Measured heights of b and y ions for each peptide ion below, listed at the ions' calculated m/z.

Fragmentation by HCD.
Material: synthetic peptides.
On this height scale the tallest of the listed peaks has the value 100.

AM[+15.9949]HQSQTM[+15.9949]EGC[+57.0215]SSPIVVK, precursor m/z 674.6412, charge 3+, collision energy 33
147.113 44 y1
173.128 2 y3²⁺
219.080 7 b2
246.181 57 y2
278.197 7 y5²⁺
345.250 46 y3
350.148 3 b6²⁺
356.139 17 b3
400.671 15 b7²⁺
458.334 5 y4
473.755 6 y9²⁺
474.189 12 b8²⁺
484.197 36 b4
538.710 5 b9²⁺
555.386 75 y5
567.221 7 b10²⁺
571.229 21 b5
642.419 39 y6
699.288 35 b6
729.451 100 y7
800.336 22 b7
946.503 63 y9
947.371 11 b8
1076.414 5 b9
1133.435 10 b10

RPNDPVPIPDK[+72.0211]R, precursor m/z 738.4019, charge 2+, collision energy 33
175.119 18 y1
254.161 2 b2
368.204 1 b3
375.235 100 y2
483.231 78 b4
587.315 4 y4
679.352 5 b6
797.452 5 y6
889.489 8 b8
993.573 66 y8
1101.569 52 b10
1222.643 2 y10
1301.685 3 b11
1319.695 4 y11

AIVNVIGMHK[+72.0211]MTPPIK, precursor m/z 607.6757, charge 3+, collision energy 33
147.113 38 y1
185.128 71 b2
260.197 5 y2
284.197 18 b3
357.250 17 y3
398.240 11 b4
454.302 100 y4
497.308 5 b5
512.286 22 y8²⁺
555.350 12 y5
577.807 4 y9²⁺
606.317 41 y10²⁺
662.859 53 y11²⁺
686.391 14 y6
712.394 21 y12²⁺
769.415 31 y13²⁺
818.949 36 y14²⁺
886.507 22 y7
1023.566 23 y8
1154.606 9 y9
1211.628 60 y10
1324.712 24 y11

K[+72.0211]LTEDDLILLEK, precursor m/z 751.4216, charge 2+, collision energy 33
147.113 19 y1
276.155 31 y2
314.207 50 b2
389.239 37 y3
415.255 32 b3
502.324 56 y4
615.408 19 y5
659.325 11 b5
728.492 11 y6
774.352 7 b6
843.519 10 y7
887.436 10 b7
958.546 23 y8
1000.520 5 b8
1087.588 24 y9
1113.604 3 b9
1188.636 100 y10
1301.720 19 y11

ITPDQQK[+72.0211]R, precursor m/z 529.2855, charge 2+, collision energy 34
175.119 17 y1
215.139 17 b2
316.180 1 y4²⁺
375.235 5 y2
422.220 100 y6²⁺
472.743 7 y7²⁺
503.294 10 y3
631.352 32 y4
746.379 43 y5
843.432 89 y6
944.480 5 y7

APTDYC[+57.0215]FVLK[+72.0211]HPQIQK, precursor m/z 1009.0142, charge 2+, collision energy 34
147.113 26 y1
169.097 24 b2
270.145 23 b3
385.172 42 b4
388.255 20 y3
548.235 12 b5
613.367 100 y5
750.426 38 y6
950.542 25 y7
1063.626 32 y8
1162.694 32 y9

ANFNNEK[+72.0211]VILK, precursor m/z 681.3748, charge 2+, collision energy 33
147.113 65 y1
186.087 100 b2
260.197 59 y2
333.156 16 b3
373.281 51 y3
447.199 4 b4
472.349 36 y4
561.242 2 b5
588.835 2 y9²⁺
672.465 49 y5
690.284 4 b6
801.508 32 y6
915.551 55 y7
1029.594 68 y8
1176.662 30 y9

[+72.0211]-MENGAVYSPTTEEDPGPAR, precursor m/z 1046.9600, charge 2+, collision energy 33
175.119 11 y1
497.283 100 y5
1169.543 39 y11
1256.575 42 y12
1419.639 42 y13
1518.707 14 y14

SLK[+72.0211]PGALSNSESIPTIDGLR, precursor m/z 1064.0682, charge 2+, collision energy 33
175.119 12 y1
201.123 8 b2
288.203 2 y2
345.224 62 y3
401.239 37 b3
460.251 12 y4
573.336 4 y5
626.351 4 b6
674.383 4 y6
739.435 1 b7
771.436 100 y7
863.952 34 y17²⁺
884.520 11 y8
964.010 4 y18²⁺
971.552 22 y9
1100.595 13 y10
1156.584 2 b11
1187.627 20 y11
1301.670 19 y12
1388.702 42 y13
1501.786 17 y14
1572.823 6 y15
1629.844 6 y16
1726.897 53 y17